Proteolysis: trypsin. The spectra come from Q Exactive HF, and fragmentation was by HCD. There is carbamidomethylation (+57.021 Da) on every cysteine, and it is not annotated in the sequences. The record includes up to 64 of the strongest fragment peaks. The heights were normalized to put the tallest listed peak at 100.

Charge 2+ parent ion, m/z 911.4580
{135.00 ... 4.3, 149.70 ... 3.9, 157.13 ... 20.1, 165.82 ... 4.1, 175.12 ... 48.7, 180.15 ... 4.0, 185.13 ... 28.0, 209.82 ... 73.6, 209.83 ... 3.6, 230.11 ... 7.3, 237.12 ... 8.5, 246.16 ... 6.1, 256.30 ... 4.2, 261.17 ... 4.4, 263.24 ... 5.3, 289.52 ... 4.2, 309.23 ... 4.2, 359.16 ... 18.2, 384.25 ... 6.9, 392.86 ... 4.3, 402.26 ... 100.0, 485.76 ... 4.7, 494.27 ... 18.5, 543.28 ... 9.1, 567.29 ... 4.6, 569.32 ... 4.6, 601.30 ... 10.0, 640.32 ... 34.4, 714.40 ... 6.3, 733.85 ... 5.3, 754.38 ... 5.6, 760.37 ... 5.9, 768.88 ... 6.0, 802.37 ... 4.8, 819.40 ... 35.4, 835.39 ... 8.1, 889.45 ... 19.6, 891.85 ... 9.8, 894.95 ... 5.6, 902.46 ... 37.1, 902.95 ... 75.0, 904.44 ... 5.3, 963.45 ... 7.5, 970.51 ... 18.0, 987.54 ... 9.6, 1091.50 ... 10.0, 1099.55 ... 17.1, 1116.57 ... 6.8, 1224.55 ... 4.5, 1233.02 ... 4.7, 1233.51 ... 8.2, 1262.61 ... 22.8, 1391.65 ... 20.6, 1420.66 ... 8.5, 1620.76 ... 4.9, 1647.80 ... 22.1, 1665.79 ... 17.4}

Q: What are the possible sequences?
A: AITQEYEQQITDARR, probability 0.99

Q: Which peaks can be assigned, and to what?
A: y3 (402.26), p-NH3^2 (902.95), y1 (175.12), p-H2O^2 (902.46), y13^2 (819.40), y10^2 (640.32), b2 (185.13), y10-NH3 (1262.61), b14 (1647.80), y11-NH3 (1391.65), a2 (157.13), y8^2 (494.27), internal TQE (359.16), y8-NH3 (970.51), y9-NH3 (1099.55), y5-NH3 (601.30), b9 (1091.50), y8 (987.54), b5 (543.28), b12 (1420.66), b7 (835.39), b8 (963.45), internal TQ (230.11), y3-H2O (384.25), y9 (1116.57), y6-NH3 (714.40), y12^2 (768.88), y12-NH3^2 (760.37), y13-NH3 (1620.76), y8-NH3^2 (485.76)

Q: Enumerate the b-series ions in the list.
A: b2, b5, b7, b8, b9, b12 and b14.

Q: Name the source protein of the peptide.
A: ATP synthase subunit b' (atpF2, P27183), residues 57 to 71.

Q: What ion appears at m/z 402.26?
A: m/z 402.26 is assigned as y3, that is, the last 3 residues (ARR), charge 1+.